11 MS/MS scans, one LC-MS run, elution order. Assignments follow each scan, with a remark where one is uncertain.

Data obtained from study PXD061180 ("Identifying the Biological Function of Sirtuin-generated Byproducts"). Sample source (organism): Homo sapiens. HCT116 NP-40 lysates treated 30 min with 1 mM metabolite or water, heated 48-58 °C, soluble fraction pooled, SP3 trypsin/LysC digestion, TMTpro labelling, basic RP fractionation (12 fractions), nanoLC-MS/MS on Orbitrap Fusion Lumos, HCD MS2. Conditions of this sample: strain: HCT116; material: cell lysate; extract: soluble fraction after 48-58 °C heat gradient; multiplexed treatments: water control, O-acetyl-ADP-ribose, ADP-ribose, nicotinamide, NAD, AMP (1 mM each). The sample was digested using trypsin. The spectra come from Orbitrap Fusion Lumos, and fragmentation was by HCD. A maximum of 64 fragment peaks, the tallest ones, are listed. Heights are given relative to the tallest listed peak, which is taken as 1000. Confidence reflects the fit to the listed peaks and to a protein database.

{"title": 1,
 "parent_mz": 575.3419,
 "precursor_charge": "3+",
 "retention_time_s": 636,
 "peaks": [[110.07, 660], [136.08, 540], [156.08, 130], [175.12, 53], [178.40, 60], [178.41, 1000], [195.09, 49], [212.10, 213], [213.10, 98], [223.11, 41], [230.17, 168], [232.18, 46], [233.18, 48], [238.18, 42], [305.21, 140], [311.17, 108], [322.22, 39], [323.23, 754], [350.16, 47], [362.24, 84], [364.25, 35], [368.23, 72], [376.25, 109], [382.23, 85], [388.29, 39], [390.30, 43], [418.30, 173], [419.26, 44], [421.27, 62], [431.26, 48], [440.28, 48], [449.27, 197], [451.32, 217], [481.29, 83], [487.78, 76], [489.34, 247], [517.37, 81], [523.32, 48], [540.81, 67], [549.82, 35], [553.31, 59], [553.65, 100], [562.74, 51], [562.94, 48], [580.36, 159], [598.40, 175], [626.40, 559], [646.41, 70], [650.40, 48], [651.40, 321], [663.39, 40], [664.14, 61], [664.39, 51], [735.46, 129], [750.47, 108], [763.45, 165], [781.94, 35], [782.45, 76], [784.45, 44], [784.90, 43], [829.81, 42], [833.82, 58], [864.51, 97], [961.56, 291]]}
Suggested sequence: [+304.2071]-AIHHPNVAEK[+304.2071] - 99%
Calculated monoisotopic mass: 1723.0026 Da
Precursor neutral mass: 1723.004 Da
Termini: one end was not made by the enzyme
Marked peaks: 451.32 [y1] | 580.36 [y2] | 651.40 [y3] | 750.47 [y4] | 864.51 [y5] | 961.56 [y6] | 481.29 [y6^2+] | 549.82 [y7^2+] | 376.25 [b1] | 489.34 [b2] | 626.40 [b3] | 763.45 [b4] | 382.23 [b4^2+] | 487.78 [b6^2+] | 540.81 [y7-18^2+] | 598.40 [a3] | 735.46 [a4] | 311.17 [internal PNV] | 110.07 [immonium H] | 305.21 [whole tag]

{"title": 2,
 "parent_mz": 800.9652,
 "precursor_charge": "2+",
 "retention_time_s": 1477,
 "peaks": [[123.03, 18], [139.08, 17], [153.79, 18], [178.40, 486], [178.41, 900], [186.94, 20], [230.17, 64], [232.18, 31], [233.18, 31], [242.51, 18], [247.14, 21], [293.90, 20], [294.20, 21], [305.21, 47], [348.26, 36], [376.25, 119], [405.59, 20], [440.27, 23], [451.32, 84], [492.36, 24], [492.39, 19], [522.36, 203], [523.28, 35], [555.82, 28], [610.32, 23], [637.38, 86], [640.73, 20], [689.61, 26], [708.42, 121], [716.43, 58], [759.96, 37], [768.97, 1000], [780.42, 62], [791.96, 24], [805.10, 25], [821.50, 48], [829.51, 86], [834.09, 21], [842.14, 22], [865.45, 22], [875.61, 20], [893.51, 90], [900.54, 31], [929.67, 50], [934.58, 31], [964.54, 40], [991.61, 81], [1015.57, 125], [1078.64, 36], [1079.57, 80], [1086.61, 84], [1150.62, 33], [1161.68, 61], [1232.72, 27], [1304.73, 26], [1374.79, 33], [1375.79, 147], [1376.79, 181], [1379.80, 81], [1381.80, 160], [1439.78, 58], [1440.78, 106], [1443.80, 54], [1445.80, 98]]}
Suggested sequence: [+304.2071]-AM[+15.9949]SGLIADAK[+304.2071] - 99%
Calculated monoisotopic mass: 1599.9151 Da
Precursor neutral mass: 1599.916 Da
Termini: one end was not made by the enzyme
Marked peaks: 451.32 [y1] | 522.36 [y2] | 637.38 [y3] | 708.42 [y4] | 821.50 [y5] | 934.58 [y6] | 991.61 [y7] | 1078.64 [y8] | 376.25 [b1] | 523.28 [b2] | 610.32 [b3] | 780.42 [b5] | 893.51 [b6] | 964.54 [b7] | 1079.57 [b8] | 1150.62 [b9] | 1161.68 [y9-64] | 716.43 [b5-64] | 829.51 [b6-64] | 900.54 [b7-64] | 1015.57 [b8-64] | 1086.61 [b9-64] | 348.26 [a1] | 768.97 [parent-64^2+] | 791.96 [parent-18^2+] | 305.21 [whole tag]

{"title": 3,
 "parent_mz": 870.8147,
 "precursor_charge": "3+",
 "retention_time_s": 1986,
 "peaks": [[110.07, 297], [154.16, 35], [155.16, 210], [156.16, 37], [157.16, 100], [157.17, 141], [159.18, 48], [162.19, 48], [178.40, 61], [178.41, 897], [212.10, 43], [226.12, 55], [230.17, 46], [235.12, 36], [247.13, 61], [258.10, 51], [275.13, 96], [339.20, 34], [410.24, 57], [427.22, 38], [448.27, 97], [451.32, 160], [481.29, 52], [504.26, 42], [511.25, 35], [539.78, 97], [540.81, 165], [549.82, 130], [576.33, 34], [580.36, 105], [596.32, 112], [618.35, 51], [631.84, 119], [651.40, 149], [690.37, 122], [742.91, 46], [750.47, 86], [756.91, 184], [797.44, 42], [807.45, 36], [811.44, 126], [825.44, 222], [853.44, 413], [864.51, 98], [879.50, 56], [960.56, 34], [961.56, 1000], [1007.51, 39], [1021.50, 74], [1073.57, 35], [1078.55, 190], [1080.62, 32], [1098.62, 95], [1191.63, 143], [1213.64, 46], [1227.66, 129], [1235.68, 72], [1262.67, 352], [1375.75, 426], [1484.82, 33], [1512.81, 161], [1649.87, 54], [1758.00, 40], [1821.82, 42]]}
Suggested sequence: unidentified
Precursor neutral mass: 2609.422 Da

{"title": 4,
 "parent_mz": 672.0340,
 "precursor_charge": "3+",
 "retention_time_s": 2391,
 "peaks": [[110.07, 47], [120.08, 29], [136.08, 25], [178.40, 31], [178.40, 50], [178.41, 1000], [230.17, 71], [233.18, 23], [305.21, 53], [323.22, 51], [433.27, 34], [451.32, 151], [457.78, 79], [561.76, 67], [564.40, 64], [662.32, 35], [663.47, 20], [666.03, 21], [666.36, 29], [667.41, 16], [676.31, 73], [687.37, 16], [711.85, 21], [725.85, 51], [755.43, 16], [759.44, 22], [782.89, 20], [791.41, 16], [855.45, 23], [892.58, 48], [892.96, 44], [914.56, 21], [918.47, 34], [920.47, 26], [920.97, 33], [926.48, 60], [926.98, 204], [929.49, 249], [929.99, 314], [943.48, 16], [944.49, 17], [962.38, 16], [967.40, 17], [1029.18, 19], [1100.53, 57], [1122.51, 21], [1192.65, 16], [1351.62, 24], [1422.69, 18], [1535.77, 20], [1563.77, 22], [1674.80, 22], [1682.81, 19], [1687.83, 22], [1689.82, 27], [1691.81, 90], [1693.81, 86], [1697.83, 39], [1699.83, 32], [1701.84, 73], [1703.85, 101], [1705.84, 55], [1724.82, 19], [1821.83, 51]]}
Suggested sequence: [+304.2071]-QNQFYDTQVIK[+304.2071] + a sodium ion in place of a proton (+21.982 Da) (site open) - 40%
Precursor neutral mass: 2013.080 Da
Marked peaks: 451.32 [y1] | 564.40 [y2] | 663.47 [y3] | 892.58 [y5] | 1192.65 [y7] | 791.41 [y10^2+] | 433.27 [b1] | 1122.51 [b6] | 1351.62 [b8] | 1563.77 [b10] | 782.89 [y10-17^2+] | 1535.77 [a10] | 666.03 [parent-18^3+] | 666.36 [parent-17^3+] | 120.08 [immonium F] | 136.08 [immonium Y] | 305.21 [whole tag]

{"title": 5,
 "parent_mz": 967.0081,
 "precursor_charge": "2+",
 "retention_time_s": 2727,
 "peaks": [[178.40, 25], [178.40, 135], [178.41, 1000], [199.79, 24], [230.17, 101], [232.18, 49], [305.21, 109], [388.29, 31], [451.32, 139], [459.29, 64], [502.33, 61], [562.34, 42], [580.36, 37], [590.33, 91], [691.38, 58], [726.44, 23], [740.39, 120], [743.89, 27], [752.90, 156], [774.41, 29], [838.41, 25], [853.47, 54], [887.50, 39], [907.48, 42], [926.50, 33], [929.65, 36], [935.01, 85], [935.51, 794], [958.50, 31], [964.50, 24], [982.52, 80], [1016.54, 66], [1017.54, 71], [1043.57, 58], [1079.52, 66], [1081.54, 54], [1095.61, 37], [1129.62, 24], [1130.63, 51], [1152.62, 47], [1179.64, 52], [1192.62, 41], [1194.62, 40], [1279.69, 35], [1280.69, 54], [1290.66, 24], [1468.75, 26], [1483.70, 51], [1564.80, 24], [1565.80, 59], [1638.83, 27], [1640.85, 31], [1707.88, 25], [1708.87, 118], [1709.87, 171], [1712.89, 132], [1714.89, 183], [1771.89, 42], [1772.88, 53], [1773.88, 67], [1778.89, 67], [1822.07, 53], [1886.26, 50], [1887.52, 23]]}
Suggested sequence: [+304.2071]-PGMTM[+15.9949]IEIC[+57.0215]EK[+304.2071] - 90%
Calculated monoisotopic mass: 1932.0016 Da
Precursor neutral mass: 1932.002 Da
Marked peaks: 451.32 [y1] | 580.36 [y2] | 740.39 [y3] | 853.47 [y4] | 982.52 [y5] | 1095.61 [y6] | 459.29 [b2] | 590.33 [b3] | 691.38 [b4] | 838.41 [b5] | 964.50 [y5-18] | 1279.69 [y8-64] | 774.41 [b5-64] | 887.50 [b6-64] | 1016.54 [b7-64] | 1129.62 [b8-64] | 562.34 [a3] | 935.01 [parent-64^2+] | 958.50 [parent-17^2+] | 305.21 [whole tag] | 1017.54 [b7-64 M+1] | 1280.69 [y8-64 M+1]

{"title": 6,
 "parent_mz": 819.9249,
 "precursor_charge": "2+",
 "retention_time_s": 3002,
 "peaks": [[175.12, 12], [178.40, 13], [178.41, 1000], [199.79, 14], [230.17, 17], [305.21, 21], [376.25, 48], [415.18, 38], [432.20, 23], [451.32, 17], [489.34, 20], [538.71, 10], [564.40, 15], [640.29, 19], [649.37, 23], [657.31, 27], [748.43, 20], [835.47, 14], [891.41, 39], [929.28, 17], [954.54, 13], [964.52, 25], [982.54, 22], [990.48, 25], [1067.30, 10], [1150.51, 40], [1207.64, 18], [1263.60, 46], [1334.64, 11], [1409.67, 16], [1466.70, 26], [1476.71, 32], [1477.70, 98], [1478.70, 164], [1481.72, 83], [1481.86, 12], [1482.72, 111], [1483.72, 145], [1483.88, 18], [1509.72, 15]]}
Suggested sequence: [+304.2071]-ALC[+57.0215]VSFPQPC[+57.0215]R - 99%
Calculated monoisotopic mass: 1637.8343 Da
Precursor neutral mass: 1637.835 Da
Termini: one end was not made by the enzyme
Marked peaks: 175.12 [y1] | 432.20 [y3] | 657.31 [y5] | 891.41 [y7] | 990.48 [y8] | 1150.51 [y9] | 1263.60 [y10] | 376.25 [b1] | 489.34 [b2] | 649.37 [b3] | 748.43 [b4] | 835.47 [b5] | 982.54 [b6] | 1207.64 [b8] | 415.18 [y3-17] | 640.29 [y5-17] | 964.52 [b6-18] | 954.54 [a6] | 305.21 [whole tag]

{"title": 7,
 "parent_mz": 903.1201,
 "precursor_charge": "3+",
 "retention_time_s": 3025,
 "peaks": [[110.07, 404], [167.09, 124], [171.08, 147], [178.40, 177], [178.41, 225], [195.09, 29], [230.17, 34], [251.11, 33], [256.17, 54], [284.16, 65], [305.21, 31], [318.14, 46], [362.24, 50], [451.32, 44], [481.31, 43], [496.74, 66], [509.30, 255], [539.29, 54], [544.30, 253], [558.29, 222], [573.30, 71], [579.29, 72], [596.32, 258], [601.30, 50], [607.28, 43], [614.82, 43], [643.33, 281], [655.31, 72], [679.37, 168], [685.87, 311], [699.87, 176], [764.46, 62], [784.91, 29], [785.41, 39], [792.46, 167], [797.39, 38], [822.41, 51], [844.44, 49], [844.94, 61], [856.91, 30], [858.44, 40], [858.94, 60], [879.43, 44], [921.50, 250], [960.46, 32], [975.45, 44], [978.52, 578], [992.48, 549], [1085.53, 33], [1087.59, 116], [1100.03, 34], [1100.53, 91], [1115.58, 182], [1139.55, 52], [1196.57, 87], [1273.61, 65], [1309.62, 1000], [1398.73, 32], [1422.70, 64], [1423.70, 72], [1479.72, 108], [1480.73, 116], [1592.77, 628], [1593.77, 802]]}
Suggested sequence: [+304.2071]-GFP[+15.9949]GLEGHP[+15.9949]GLP[+15.9949]GFP[+15.9949]GPEGPP[+15.9949]GPR - 65%
Precursor neutral mass: 2706.338 Da
Marked peaks: 539.29 [y5] | 596.32 [y6] | 822.41 [y8] | 879.43 [y9] | 992.48 [y10] | 496.74 [y10^2+] | 1139.55 [y11] | 1196.57 [y12] | 1309.62 [y13] | 655.31 [y13^2+] | 1422.70 [y14] | 1479.72 [y15] | 1592.77 [y16] | 1100.03 [y22^2+] | 362.24 [b1] | 509.30 [b2] | 679.37 [b4] | 792.46 [b5] | 921.50 [b6] | 978.52 [b7] | 1115.58 [b8] | 558.29 [b8^2+] | 614.82 [b9^2+] | 643.33 [b10^2+] | 1398.73 [b11] | 699.87 [b11^2+] | 784.91 [b13^2+] | 858.44 [b14^2+] | 579.29 [y6-17] | 975.45 [y10-17] | 481.31 [a2] | 764.46 [a5] | 1087.59 [a8] | 167.09 [internal GH-28] | 171.08 [internal P[+15.9949]G] | 195.09 [internal GH] | 251.11 [internal HP[+15.9949]] | 284.16 [internal P[+15.9949]GL] | 318.14 [internal FP[+15.9949]G] | 601.30 [internal P[+15.9949]GLP[+15.9949]GF] | 607.28 [internal P[+15.9949]GLEGH] | 110.07 [immonium H] | 305.21 [whole tag] | 785.41 [b13^2+ M+1] | 858.94 [b14^2+ M+1] | 1423.70 [y14 M+1] | 1480.73 [y15 M+1] | 1593.77 [y16 M+1]

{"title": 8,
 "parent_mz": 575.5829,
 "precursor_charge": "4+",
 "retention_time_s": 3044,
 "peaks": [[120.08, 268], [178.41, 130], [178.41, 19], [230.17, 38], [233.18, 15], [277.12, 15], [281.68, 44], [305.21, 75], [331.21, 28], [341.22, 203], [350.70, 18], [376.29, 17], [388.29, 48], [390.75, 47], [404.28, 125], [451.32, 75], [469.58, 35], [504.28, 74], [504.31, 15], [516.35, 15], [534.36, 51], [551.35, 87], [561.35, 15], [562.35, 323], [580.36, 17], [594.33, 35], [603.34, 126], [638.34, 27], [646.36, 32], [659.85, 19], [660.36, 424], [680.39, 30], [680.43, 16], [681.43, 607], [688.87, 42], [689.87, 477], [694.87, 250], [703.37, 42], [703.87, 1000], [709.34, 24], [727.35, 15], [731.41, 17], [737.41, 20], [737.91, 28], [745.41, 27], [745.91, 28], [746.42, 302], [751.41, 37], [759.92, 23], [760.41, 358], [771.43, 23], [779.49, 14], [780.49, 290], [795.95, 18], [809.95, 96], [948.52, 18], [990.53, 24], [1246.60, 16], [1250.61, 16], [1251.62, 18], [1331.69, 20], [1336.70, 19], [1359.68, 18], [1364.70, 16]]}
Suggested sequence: [+304.2071]-VFEGNRPTNSIVFT[-18.0106]K[+304.2071] - 90%
Calculated monoisotopic mass: 2298.2981 Da
Precursor neutral mass: 2298.302 Da
Marked peaks: 451.32 [y1] | 534.36 [y2] | 681.43 [y3] | 341.22 [y3^2+] | 780.49 [y4] | 390.75 [y4^2+] | 948.52 [y14^2+] | 404.28 [b1] | 551.35 [b2] | 680.39 [b3] | 737.41 [b4] | 504.28 [b6^2+] | 603.34 [b8^2+] | 660.36 [b9^2+] | 703.87 [b10^2+] | 760.41 [b11^2+] | 809.95 [b12^2+] | 516.35 [y2-18] | 990.53 [b6-17] | 594.33 [b8-18^2+] | 694.87 [b10-18^2+] | 751.41 [b11-18^2+] | 376.29 [a1] | 277.12 [internal FE] | 120.08 [immonium F] | 305.21 [whole tag]

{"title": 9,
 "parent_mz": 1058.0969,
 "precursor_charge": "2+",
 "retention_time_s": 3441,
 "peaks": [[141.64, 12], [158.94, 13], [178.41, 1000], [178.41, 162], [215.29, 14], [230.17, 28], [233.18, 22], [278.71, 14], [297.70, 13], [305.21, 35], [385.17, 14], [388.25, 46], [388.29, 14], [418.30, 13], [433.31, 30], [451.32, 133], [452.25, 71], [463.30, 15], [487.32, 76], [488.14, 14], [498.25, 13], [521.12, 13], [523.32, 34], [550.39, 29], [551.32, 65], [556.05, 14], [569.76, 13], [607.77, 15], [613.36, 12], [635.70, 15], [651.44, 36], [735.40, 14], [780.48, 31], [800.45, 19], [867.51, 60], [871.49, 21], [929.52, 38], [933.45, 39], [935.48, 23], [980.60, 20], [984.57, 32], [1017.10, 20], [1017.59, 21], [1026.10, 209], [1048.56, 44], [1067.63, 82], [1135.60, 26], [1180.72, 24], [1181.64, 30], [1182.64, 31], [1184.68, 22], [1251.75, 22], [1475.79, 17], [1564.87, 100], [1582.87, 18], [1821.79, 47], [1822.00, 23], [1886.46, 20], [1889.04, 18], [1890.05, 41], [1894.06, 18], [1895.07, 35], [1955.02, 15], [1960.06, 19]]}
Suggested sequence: [+304.2071]-M[+15.9949]VPSEAISLSETVK[+304.2071] - 99%
Calculated monoisotopic mass: 2114.1790 Da
Precursor neutral mass: 2114.179 Da
Termini: one end was not made by the enzyme
Marked peaks: 451.32 [y1] | 550.39 [y2] | 651.44 [y3] | 780.48 [y4] | 867.51 [y5] | 980.60 [y6] | 1067.63 [y7] | 1180.72 [y8] | 1251.75 [y9] | 1564.87 [y12] | 452.25 [b1] | 551.32 [b2] | 735.40 [b4] | 935.48 [b6] | 1048.56 [b7] | 1135.60 [b8] | 433.31 [y1-18] | 487.32 [b2-64] | 800.45 [b5-64] | 871.49 [b6-64] | 984.57 [b7-64] | 1184.68 [b9-64] | 523.32 [a2] | 1026.10 [parent-64^2+] | 385.17 [internal PSEA] | 498.25 [internal PSEAI] | 305.21 [whole tag]

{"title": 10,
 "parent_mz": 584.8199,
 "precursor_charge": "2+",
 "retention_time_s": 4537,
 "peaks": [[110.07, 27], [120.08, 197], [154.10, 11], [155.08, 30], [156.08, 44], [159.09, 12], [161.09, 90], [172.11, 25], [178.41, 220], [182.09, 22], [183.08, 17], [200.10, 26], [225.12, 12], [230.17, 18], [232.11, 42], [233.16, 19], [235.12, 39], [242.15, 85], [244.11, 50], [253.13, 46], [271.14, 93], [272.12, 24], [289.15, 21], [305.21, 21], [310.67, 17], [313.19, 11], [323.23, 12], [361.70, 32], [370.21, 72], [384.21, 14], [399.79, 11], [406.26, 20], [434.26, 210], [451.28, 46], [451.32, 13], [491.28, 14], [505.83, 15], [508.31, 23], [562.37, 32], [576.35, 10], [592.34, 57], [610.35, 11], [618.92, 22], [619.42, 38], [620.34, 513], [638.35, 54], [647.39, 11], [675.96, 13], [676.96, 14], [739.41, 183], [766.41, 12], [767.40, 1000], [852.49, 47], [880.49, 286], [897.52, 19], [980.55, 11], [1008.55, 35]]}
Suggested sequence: [+304.2071]-EWFLQAA - 95%
Calculated monoisotopic mass: 1167.6249 Da
Precursor neutral mass: 1167.625 Da
Termini: one end was not made by the enzyme
Marked peaks: 161.09 [y2] | 289.15 [y3] | 434.26 [b1] | 620.34 [b2] | 767.40 [b3] | 880.49 [b4] | 1008.55 [b5] | 271.14 [y3-18] | 272.12 [y3-17] | 406.26 [a1] | 592.34 [a2] | 739.41 [a3] | 852.49 [a4] | 980.55 [a5] | 172.11 [internal QA-28] | 200.10 [internal QA] | 242.15 [internal LQ] | 313.19 [internal LQA] | 120.08 [immonium F] | 159.09 [immonium W] | 305.21 [whole tag]

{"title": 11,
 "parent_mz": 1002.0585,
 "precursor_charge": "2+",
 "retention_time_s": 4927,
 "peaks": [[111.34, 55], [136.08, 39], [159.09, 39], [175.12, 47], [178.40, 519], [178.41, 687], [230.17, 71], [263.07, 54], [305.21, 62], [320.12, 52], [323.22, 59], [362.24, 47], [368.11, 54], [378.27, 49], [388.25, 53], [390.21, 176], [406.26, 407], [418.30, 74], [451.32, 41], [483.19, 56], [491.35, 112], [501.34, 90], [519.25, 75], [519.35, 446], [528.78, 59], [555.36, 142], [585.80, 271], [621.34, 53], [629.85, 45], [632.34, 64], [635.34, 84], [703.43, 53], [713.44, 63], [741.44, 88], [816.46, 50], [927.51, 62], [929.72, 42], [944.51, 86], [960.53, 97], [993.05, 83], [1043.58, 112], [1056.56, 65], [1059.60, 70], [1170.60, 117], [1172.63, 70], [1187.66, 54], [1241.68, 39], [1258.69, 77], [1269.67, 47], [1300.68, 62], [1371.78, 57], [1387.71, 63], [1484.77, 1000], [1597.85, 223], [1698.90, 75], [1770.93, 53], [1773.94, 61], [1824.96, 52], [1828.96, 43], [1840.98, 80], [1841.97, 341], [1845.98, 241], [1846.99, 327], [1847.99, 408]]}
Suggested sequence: [+304.2071]-TLPSQEVQALLEGTGR - 99%
Calculated monoisotopic mass: 2002.1020 Da
Precursor neutral mass: 2002.102 Da
Termini: one end was not made by the enzyme
Marked peaks: 175.12 [y1] | 390.21 [y4] | 519.25 [y5] | 632.34 [y6] | 816.46 [y8] | 944.51 [y9] | 1043.58 [y10] | 1172.63 [y11] | 1300.68 [y12] | 1387.71 [y13] | 1484.77 [y14] | 1597.85 [y15] | 406.26 [b1] | 519.35 [b2] | 703.43 [b4] | 960.53 [b6] | 1059.60 [b7] | 1187.66 [b8] | 1258.69 [b9] | 1371.78 [b10] | 501.34 [b2-18] | 1241.68 [b9-17] | 378.27 [a1] | 491.35 [a2] | 993.05 [parent-18^2+] | 305.21 [whole tag]